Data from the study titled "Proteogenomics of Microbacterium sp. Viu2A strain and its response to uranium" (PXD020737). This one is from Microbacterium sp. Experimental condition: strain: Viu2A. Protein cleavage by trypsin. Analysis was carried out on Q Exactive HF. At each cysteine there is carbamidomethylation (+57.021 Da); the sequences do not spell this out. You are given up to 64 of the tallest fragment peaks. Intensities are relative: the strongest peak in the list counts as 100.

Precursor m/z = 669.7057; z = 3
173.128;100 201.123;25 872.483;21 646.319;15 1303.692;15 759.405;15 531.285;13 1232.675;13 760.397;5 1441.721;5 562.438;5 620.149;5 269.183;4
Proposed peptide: TVLGPVHANFVLLDEINR - highly likely
Precursor error: +0.2 ppm | Observed mass: 2006.095 Da | Residues the ladder does not order: T1-V2, L3-H7, N9-V11, E15-R18
Annotated peaks: 173.128 = a2; 201.123 = b2; 872.483 = y7; 646.319 = y5; 1303.692 = y11; 759.405 = y6; 531.285 = y4; 1232.675 = y10